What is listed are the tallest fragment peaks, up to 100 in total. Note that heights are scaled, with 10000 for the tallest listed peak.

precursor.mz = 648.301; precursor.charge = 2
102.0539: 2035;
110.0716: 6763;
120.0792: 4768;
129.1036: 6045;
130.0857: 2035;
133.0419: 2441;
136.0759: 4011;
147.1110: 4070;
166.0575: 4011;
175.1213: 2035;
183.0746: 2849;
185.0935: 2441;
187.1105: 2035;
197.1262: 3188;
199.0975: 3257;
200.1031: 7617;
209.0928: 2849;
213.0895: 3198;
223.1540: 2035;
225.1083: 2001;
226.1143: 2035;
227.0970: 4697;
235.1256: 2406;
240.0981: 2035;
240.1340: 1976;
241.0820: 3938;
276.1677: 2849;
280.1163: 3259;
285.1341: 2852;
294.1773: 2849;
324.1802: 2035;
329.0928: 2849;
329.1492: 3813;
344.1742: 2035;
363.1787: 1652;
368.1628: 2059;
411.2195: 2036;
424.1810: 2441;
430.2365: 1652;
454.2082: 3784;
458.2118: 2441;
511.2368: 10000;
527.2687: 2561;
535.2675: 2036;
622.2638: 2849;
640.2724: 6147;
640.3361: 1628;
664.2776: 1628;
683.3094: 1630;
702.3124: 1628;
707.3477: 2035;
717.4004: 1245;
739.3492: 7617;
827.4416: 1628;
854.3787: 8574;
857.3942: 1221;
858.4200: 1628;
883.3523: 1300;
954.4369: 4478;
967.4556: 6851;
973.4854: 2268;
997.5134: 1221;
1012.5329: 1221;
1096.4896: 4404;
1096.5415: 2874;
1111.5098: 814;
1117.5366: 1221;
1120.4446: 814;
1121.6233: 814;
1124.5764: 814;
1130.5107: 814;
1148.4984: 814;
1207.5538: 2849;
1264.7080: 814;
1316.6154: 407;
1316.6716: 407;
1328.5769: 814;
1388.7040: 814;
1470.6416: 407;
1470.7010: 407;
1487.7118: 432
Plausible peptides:
* AQELDVEGC(cam)FK	very strong
Modifications: carbamidomethylation on C9; Molecular formula: C55H86N14O20S; Calculated monoisotopic mass: 1294.5864 Da; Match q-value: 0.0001; Protein match: Tetraspanin (TSPAN1, G1SNF8); Precursor neutral mass: 1294.587 Da; Order not fixed by the main ion series: A1-Q2
Matched peaks: 102.0539 (Imm-E); 120.0792 (Imm-F); 129.1036 (y1-H2O); 130.0857 (y1-NH3); 133.0419 (Imm-C(cam)); 147.1110 (y1); 183.0746 (b2-NH3); 200.1031 (b2); 294.1773 (y2); 329.1492 (b3); 454.2082 (y3); 511.2368 (y4); 622.2638 (y5-H2O); 640.2724 (y5); 739.3492 (y6); 854.3787 (y7); 967.4556 (y8); 1096.4896 (y9); 1207.5538 (y10-NH3)

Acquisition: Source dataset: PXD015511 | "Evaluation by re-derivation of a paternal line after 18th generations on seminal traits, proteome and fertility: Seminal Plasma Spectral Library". The material is from Oryctolagus cuniculus. Experimental condition: strain: paternal line R; material: seminal plasma; extract: 1D SDS-PAGE gel slices, in-gel trypsin digest. Proteolytic enzyme: trypsin. Tandem mass spectra were obtained on TripleTOF 5600.